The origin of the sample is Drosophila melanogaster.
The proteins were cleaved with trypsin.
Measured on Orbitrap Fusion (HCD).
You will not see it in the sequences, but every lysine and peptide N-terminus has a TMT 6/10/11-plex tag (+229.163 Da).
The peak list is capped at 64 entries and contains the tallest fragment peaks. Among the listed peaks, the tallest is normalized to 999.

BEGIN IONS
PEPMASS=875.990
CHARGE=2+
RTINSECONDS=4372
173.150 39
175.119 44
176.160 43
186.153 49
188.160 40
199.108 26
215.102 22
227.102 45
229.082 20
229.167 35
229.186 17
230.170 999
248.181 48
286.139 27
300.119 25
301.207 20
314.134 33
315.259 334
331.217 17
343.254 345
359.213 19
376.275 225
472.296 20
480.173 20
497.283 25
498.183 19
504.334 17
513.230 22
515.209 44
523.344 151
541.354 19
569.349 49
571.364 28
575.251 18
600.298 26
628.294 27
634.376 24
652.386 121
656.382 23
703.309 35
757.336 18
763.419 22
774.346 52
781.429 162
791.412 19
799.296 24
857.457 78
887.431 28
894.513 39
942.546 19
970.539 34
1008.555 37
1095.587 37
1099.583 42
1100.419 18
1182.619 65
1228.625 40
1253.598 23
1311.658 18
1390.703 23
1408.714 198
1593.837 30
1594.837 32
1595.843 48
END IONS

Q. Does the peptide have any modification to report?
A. Nope.

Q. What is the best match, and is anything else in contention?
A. LPESSNIEEFK
Est. probability: 99%
Other candidates: nothing close

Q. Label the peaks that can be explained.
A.
ion	m/z
int(PE-CO)	199.11
int(PE)	227.10
cleaved tag	230.17
int(PES)	314.13
a1	315.26
b1	343.25
y1	376.28
int(PESSN)	515.21
y2	523.34
a3	541.35
b3	569.35
int(PESSNI)	628.29
y3-H2O	634.38
y3	652.39
b4	656.38
y4-H2O	763.42
y4	781.43
b6	857.46
y5	894.51
a7	942.55
b7	970.54
y6	1008.56
y7	1095.59
b8	1099.58
y8	1182.62
b9	1228.63
y9	1311.66
y10-H2O	1390.70
y10	1408.71

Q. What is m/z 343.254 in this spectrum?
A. The signal at m/z 343.254 is annotated b1: the first residue (L), charge 1+.

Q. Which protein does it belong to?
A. Fatty acid synthase (FASN2, M9PB21), residues 28 to 38.

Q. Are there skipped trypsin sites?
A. Count: 0.